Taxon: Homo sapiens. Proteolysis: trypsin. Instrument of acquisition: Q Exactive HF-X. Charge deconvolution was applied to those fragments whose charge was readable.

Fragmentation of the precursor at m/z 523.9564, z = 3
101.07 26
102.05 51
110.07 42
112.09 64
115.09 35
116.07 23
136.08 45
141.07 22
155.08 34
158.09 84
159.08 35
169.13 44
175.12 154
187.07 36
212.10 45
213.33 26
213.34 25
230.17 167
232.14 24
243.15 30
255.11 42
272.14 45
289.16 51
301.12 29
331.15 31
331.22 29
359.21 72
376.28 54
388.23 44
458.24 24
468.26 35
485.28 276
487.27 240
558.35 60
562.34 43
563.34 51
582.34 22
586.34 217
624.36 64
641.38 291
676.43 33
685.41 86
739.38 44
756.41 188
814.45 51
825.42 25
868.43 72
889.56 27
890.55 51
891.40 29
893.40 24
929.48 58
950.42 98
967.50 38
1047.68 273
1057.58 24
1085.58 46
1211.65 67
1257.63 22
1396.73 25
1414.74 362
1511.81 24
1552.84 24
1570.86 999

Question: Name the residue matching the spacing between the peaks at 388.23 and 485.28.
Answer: It works out to 97.05, which fits proline (P) (residue mass 97.05).

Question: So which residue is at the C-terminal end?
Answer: It is arginine (R).

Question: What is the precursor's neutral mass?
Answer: 1568.847 Da = 3 × (m/z − 1.00728).

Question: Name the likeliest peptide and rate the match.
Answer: [TMT6plex]-EQVVEDRPVGGR [very high, 99%]

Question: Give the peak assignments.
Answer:
m/z 101.07: Q immonium
m/z 102.05: E immonium
m/z 112.09: R-NH3 immonium
m/z 158.09: y1-NH3
m/z 175.12: y1
m/z 230.17: intact tag
m/z 232.14: y2
m/z 243.15: y5^2
m/z 272.14: y3-NH3
m/z 289.16: y3
m/z 331.22: a1
m/z 359.21: b1
m/z 388.23: y4
m/z 468.26: y5-NH3
m/z 485.28: y5
m/z 487.27: b2
m/z 558.35: a3
m/z 586.34: b3
m/z 624.36: y6-NH3
m/z 641.38: y6
m/z 685.41: b4
m/z 739.38: y7-NH3
m/z 756.41: y7
m/z 814.45: b5
m/z 868.43: y8-NH3
m/z 929.48: b6
m/z 967.50: y9-NH3
m/z 1057.58: a7
m/z 1085.58: b7
m/z 1211.65: y11

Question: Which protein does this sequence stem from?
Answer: Golgi membrane protein 1 (GOLM1, Q8NBJ4), residues 277 to 288.

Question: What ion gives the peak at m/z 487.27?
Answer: m/z 487.27: b2, the first 2 residues (EQ), charge 1+.

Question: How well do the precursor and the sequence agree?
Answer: Using the theoretical m/z of 523.9564, one obtains an error of 0.0 ppm.

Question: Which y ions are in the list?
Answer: y1, y2, y3, y4, y5, y6, y7 and y11.